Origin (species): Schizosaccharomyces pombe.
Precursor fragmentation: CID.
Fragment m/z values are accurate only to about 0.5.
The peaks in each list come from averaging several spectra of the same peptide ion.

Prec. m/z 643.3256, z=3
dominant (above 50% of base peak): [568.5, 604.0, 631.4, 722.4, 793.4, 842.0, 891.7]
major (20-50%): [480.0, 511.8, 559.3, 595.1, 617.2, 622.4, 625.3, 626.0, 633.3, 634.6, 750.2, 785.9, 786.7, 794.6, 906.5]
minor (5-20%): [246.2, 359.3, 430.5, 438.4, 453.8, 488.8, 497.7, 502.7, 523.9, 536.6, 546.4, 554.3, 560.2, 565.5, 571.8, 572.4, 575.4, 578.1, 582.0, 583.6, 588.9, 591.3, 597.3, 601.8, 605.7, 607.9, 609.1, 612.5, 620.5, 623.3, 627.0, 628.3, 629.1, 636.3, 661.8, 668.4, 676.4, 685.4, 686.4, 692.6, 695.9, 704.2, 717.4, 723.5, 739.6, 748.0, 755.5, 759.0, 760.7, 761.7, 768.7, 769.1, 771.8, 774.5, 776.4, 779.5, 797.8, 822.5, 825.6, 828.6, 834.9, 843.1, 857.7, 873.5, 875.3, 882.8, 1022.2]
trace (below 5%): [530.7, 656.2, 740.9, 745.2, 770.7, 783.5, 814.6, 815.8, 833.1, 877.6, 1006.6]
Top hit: EAHGLGM(+15.99)YFLAYEALVK (firm)
Modifications: oxidation on M7; Chemical formula: C90H134N20O25S; Calculated monoisotopic mass: 1926.9550 Da; Share of listed intensity explained: 42%; Bonds covered: 9 of 16; Protein's organism: Schizosaccharomyces pombe; Order taken from the database: E1-Y8
Ion assignments:
* 246.2 = y2
* 359.3 = y3
* 559.3 = y5
* 722.4 = y6
* 793.4 = y7
* 906.5 = y8
* 453.8 = y8^2
* 875.3 = b8
* 438.4 = b8^2
* 511.8 = b9^2
* 568.5 = b10^2
* 604.0 = b11^2
* 685.4 = b12^2
* 750.2 = b13^2
* 842.0 = b15^2
* 891.7 = b16^2
* 676.4 = b12-18^2
* 776.4 = y7-17 or b14-18^2
* 560.2 = y5 13C
* 723.5 = y6 13C
* 794.6 = y7 13C